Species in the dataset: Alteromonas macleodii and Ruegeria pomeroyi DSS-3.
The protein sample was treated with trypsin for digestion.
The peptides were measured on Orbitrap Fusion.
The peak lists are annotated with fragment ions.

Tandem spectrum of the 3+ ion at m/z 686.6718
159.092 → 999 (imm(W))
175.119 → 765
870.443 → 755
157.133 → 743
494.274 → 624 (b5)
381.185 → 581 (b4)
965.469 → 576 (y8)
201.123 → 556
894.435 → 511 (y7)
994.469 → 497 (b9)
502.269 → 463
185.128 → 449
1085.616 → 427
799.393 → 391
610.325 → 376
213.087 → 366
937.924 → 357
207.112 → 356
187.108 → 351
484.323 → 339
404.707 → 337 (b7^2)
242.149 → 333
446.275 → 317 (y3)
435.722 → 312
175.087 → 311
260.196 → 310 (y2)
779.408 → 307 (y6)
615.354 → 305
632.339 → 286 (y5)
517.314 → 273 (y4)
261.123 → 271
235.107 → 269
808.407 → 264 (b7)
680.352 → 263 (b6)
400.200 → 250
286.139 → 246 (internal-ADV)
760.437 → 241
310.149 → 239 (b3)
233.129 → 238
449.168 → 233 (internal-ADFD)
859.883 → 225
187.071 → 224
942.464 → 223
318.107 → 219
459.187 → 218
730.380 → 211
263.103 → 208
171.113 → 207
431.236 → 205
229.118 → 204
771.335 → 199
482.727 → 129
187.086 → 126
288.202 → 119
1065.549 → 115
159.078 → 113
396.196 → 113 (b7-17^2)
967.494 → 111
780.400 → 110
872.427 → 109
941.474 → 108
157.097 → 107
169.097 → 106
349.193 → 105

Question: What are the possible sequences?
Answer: ATHALWQADVADFDAWLK
Confidence in the match: secure
Close rivals: -

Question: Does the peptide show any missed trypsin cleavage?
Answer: Missed sites: 0.